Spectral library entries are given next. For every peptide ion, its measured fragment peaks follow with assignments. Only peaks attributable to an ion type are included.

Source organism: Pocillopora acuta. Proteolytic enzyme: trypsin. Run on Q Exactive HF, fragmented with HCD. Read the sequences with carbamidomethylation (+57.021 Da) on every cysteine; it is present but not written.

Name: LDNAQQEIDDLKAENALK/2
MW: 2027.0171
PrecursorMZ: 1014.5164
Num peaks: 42
147.1127 510 y1
200.1030 186 internal AQ
201.1233 296 a2
216.0986 202 internal EN-CO
229.1188 335 b2
240.0980 175 internal QE-H2O
244.0938 195 internal EN
257.1248 186 internal QQ
258.1085 224 internal QE
260.1962 280 y2
301.1141 239 internal DNA
315.1675 232 a3
331.2342 234 y3
343.1609 701 b3
414.1963 561 b4
445.2777 336 y4
525.2295 344 b5-NH3
542.2615 416 b5
574.3275 342 y5
627.3343 260 y6-H2O
645.3609 891 y6
653.2928 241 b6-NH3
670.3151 217 b6
773.4668 389 y7
782.3364 323 b7-NH3
799.4037 410 y14-NH3++
843.4456 342 y15++
886.5449 564 y8
894.4163 172 b8-H2O
895.4224 182 b8-NH3
900.4677 401 y16++
912.4262 176 b8
1001.5649 420 y9
1006.0004 535 precursor-NH3++
1116.5898 999 y10
1229.6724 912 y11
1358.7148 927 y12
1468.7469 246 y13-H2O
1469.7452 592 y13-NH3
1486.7842 613 y13
1597.8005 304 y14-NH3
1614.8441 183 y14
Confidence in the match: firm, 99%

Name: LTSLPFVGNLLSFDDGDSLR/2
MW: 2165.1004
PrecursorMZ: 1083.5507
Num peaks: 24
175.1194 443 y1
187.1441 218 a2
197.1286 262 b2-H2O
215.1398 310 b2
284.1617 779 b3-H2O
302.1718 174 b3
344.1972 154 internal PFV
375.2356 256 y3
547.2842 445 y5
628.3422 200 internal PFVGNL
662.3135 352 y6
777.3445 155 y7
867.4283 130 y16-H2O++
876.4276 244 y16++
876.9302 301 y16++ isotope
924.3995 151 y8
1011.4376 585 y9
1124.5238 555 y10
1237.6029 274 y11
1351.6451 286 y12
1408.6702 999 y13
1507.7390 324 y14
1654.8038 175 y15
1751.8651 959 y16
Confidence in the match: good, 90%

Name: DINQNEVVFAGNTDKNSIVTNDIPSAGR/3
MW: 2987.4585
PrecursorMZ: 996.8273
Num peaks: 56
229.1179 174 b2
232.1406 61 y2
243.1087 248 internal NQ
276.1332 117 internal FAG
343.1608 198 b3
357.1490 52 internal NQN
453.2090 42 b4-H2O
454.1933 63 b4-NH3
470.2356 79 y5-NH3
471.2218 114 b4
486.1935 120 internal NQNE
487.2623 999 y5
568.2349 135 b5-NH3
585.2642 123 b5
600.3466 564 y6
697.2767 118 b6-NH3
714.3039 166 b6
736.4055 43 y14++
736.9015 44 y14++ isotope
795.3728 44 b7-H2O
796.3472 114 b7-NH3
813.3724 88 b7
829.4162 250 y8
895.4190 57 b8-NH3
901.4499 58 y17++
912.4478 71 b8
913.4396 57 y9-NH3
921.4600 47 y18-NH3++
929.9716 187 y18++
930.4643 838 y9
956.9784 55 y19-NH3++
965.4870 213 y19++
1012.5000 41 y10-NH3
1029.5326 709 y10
1030.0159 49 b19++
1039.0184 436 y20++
1080.0428 103 y21-NH3++
1088.5543 387 y21++
1129.5764 67 y22-NH3++
1130.5551 80 b10
1138.0972 230 y22++
1142.6179 156 y11
1194.1024 55 y23-NH3++
1202.6165 162 y23++
1229.6448 210 y12
1251.1295 58 y24-NH3++
1259.6292 230 y24++
1315.1548 75 y25-NH3++
1323.6592 50 y25++
1343.6904 190 y13
1380.6877 65 y26++
1471.7833 88 y14
1586.8110 52 y15
1858.9395 75 y18
1929.9807 48 y19
2077.0491 41 y20
Confidence in the match: firm, 99%

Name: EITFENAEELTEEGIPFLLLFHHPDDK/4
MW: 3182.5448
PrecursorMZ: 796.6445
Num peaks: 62
221.1282 138 internal TF-CO
225.1237 77 b2-H2O
231.0968 184 internal TE
241.0816 118 internal EE-H2O
243.1335 133 b2
245.1288 144 internal PF
249.1233 95 internal TF
259.0924 137 internal EE
262.1393 156 y2
277.1185 72 internal FE
298.1031 72 internal EEG-H2O
315.1301 65 internal ENA
316.1133 108 internal EEG
326.1710 232 b3-H2O
344.1821 65 b3
358.2125 201 internal IPF
360.1402 64 y3-NH3
373.1483 54 internal FEN-H2O
378.1652 77 internal TFE
391.1587 45 internal FEN
417.1613 136 internal TEEG
422.1950 52 internal FHH
444.1715 91 internal ENAE
471.2978 107 internal IPFL
473.2369 99 b4-H2O
474.2195 369 y4
535.2811 48 internal LFHH
584.3812 66 internal PFLLL
593.2687 73 y5-H2O
602.2849 59 b5-H2O
611.2771 210 y5
617.8324 63 y10++
691.3703 48 y11++
730.8896 61 y12-H2O++
734.3302 60 b6
739.8931 999 y12++
748.3367 168 y6
787.3578 191 b7-H2O
788.3478 135 b7-NH3
805.3734 127 b7
824.9461 226 y14++
880.9550 67 y15-NH3++
889.4700 196 y15++
895.4043 259 y7
916.4000 93 b8-H2O
934.4150 151 b8
944.9817 52 y16-H2O++
945.4901 92 y16-H2O++ isotope
953.9891 135 y16++
1004.5135 160 y17++
1008.4885 258 y8
1045.4420 75 b9-H2O
1046.4369 97 b9-NH3
1052.5460 38 y18-NH3++
1061.0576 40 y18++
1061.5581 61 y18++ isotope
1063.4557 162 b9
1121.5743 234 y9
1234.6592 166 y10
1381.7231 80 y11
1460.7753 39 y12-H2O
1478.7815 785 y12
Confidence in the match: firm, 99%

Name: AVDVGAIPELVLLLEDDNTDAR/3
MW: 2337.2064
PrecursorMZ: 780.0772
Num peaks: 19
171.1124 475 b2
175.1192 680 y1
228.1347 338 internal VGA
246.1566 416 y2
286.1403 559 b3
340.1877 310 internal IPE
343.1618 308 internal DVGA
439.2570 270 internal PELV
559.2513 265 y5-NH3
576.2800 265 y5
626.3468 280 b7
691.3095 292 y6
806.3140 522 y7
852.4476 207 b9
935.3636 999 y8
1048.4519 922 y9
1161.5326 609 y10
1274.6230 302 y11
1373.6862 202 y12
Confidence in the match: firm, 99%